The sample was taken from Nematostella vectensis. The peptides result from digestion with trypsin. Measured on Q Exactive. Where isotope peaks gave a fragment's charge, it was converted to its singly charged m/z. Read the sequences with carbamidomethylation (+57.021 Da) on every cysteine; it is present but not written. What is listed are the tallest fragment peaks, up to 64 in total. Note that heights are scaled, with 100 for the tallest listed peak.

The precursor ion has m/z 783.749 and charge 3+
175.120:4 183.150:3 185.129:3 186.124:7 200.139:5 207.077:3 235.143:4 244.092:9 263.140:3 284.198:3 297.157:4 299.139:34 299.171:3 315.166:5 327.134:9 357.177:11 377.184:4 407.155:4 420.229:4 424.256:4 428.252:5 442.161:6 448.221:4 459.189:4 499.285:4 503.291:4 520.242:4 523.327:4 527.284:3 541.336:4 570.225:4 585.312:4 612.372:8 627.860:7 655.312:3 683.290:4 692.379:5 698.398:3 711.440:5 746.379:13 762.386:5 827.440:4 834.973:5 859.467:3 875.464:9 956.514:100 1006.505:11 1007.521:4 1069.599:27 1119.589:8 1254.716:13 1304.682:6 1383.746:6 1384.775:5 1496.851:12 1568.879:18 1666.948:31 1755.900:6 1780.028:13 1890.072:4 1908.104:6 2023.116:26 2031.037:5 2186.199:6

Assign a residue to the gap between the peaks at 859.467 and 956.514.
Gap: 97.047 | Match: proline (P) | Residue mass: 97.053

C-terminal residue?
Arginine, i.e. R.

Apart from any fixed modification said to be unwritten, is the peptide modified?
Negative.

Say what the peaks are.
y1 +R = 175.120 | y4 +SQI = 503.291 | y6 +NE = 746.379 | y7 +I = 859.467 | y8 +P = 956.514 | y9 +L = 1069.599 | y11 +GK = 1254.716 | y11^2 = 627.860 | y12 +E = 1383.746 | y12^2 = 692.379 | y13 +I = 1496.851 | y15 +VA = 1666.948 | y16 +L = 1780.028 | y17 +Q = 1908.104 | y18 +D = 2023.116 | y19 +Y = 2186.199 | b2 +YY = 327.134 | b3 +D = 442.161 | b4 +Q = 570.225 | b5 +L = 683.290 | y17-H2O = 1890.072 | a2 = 299.139 | a5 = 655.312 | internal AI = 185.129 | internal GK = 186.124 | internal DQ = 244.092 | internal LVA = 284.198 | internal EGK-H2O = 297.157 | internal EGK = 315.166 | internal DQL = 357.177 | internal YDQ = 407.155 | internal IEGK = 428.252 | internal YDQL = 520.242

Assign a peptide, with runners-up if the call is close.
  YYDQLVAIEGKLPINESQIR, 99%

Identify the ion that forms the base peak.
Assignment for m/z 956.514: y8, i.e. the last 8 residues (PINESQIR), charge 1+.